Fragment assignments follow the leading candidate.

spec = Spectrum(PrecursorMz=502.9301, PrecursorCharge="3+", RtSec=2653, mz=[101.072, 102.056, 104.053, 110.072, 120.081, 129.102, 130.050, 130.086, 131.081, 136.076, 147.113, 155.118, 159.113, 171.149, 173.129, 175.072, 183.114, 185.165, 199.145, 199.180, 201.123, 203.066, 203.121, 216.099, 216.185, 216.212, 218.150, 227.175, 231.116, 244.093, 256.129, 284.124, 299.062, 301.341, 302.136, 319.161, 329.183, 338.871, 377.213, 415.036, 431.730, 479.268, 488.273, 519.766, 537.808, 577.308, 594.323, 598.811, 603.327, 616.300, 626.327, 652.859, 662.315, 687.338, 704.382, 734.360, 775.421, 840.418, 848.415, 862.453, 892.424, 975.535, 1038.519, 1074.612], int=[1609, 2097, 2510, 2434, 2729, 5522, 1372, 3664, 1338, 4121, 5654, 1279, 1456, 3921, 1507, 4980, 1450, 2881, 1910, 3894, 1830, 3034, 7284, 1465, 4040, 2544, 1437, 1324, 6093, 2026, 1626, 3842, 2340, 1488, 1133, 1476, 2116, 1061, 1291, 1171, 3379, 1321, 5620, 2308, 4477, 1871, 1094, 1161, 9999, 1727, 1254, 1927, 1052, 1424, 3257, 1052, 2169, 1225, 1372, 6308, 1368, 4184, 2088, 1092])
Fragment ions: imm M at 104.053; imm H at 110.072; y1-H2O at 129.102; y1-NH3 at 130.086; imm Y at 136.076; y1 at 147.113; int(LS-CO) at 173.129; a2 at 175.072; int(LS-H2O) at 183.114; int(LS) at 201.123; b2 at 203.066; int(VM-CO) at 203.121; int(VM) at 231.116; b3-H2O at 284.124; b3 at 302.136; y7 2+ at 431.730; y8-H2O 2+ at 479.268; y8 2+ at 488.273; y9 2+ at 537.808; y10-H2O 2+ at 594.323; y4 at 603.327; y11 2+ at 652.859; y5 at 704.382; y6 at 775.421; y7 at 862.453; y8 at 975.535; y9 at 1074.612
Peptide: DSVMVLSATHRYK
Estimated probability: 0.99
Modified residues: none
Monoisotopic mass: 1505.7660 Da
Error: +1.6 ppm
Share of listed intensity explained: 60%
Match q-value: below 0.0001

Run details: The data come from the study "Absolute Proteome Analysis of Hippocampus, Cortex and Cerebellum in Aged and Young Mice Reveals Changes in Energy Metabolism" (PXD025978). Sample origin: Mus musculus. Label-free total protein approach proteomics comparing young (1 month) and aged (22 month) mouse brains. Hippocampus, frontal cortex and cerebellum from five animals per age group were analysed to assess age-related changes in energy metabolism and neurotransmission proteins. Proteolysis was carried out with trypsin. Fragmentation: HCD; instrument: Q Exactive HF.